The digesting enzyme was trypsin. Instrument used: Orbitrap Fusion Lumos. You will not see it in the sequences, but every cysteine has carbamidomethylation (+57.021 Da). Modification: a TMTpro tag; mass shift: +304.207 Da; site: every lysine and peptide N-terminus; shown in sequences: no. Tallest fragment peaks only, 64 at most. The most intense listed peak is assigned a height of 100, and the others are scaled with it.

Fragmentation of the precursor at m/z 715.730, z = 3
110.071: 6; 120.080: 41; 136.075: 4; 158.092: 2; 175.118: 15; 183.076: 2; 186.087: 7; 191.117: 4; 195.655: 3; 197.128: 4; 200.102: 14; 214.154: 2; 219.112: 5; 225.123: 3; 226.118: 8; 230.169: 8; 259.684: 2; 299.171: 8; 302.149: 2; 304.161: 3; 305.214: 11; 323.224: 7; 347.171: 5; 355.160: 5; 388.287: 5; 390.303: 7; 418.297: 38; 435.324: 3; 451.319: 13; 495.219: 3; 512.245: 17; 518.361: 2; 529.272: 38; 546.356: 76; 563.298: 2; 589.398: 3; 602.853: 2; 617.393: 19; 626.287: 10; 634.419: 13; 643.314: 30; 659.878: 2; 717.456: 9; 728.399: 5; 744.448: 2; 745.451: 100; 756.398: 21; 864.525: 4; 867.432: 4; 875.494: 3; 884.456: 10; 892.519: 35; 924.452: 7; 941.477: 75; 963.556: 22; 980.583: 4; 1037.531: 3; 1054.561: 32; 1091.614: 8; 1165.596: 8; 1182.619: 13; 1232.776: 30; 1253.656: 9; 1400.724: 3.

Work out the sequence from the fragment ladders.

Precursor m/z 715.730 at 3+ works out to 2144.168 Da neutral mass.

y series, C-terminal residue first, counted from water plus a proton (19.018):
y1 175.118: +156.100 = R
y2 304.161: +129.043 = E
y4 529.272: +225.111 = a mass that would fit P + Q
y5 643.314: +114.042 = N
y6 756.398: +113.084 = L/I
y7 884.456: +128.058 = Q
y8 941.477: +57.021 = G
y9 1054.561: +113.084 = L/I
y10 1182.619: +128.058 = Q
y11 1253.656: +71.037 = A
y12 1400.724: +147.068 = F
Gap between the last y ion and the whole peptide (MH+): 744.45 = a gap (residues unknown)

b ions, from the N-terminus, starting at a proton (1.007):
b1 418.297: +417.290 = L/I with the terminal +304.21
b2 546.356: +128.059 = Q
b3 617.393: +71.037 = A
b4 745.451: +128.058 = Q
b5 892.519: +147.068 = F
b6 963.556: +71.037 = A
b7 1091.614: +128.058 = Q

These steps get as far as LQAQFAQLGQLN{225.111}ER, leaving the gaps open. I and L are not distinguished.

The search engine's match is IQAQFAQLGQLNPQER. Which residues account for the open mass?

The gap of 225.111 is PQ, calculated 225.111.
Calculated mass 2144.166 Da; observed 2144.168 Da.

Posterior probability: 99%
Peak identities: {"120.080": "F immonium", "158.092": "y1-NH3", "175.118": "y1", "186.087": "int(GQ)", "191.117": "int(FA-CO)", "200.102": "int(QA)", "219.112": "int(FA)", "226.118": "int(PQ)", "299.171": "int(QLG)", "304.161": "y2", "305.214": "tag ion", "347.171": "int(AQF)", "355.160": "int(PQE)", "390.303": "a1", "418.297": "b1", "512.245": "y4-NH3", "518.361": "a2", "529.272": "y4", "546.356": "b2", "589.398": "a3", "617.393": "b3", "626.287": "y5-NH3", "643.314": "y5", "717.456": "a4", "745.451": "b4", "756.398": "y6", "864.525": "a5", "867.432": "y7-NH3", "875.494": "b5-NH3", "884.456": "y7", "892.519": "b5", "924.452": "y8-NH3", "941.477": "y8", "963.556": "b6", "1037.531": "y9-NH3", "1054.561": "y9", "1091.614": "b7", "1165.596": "y10-NH3", "1182.619": "y10", "1253.656": "y11", "1400.724": "y12"}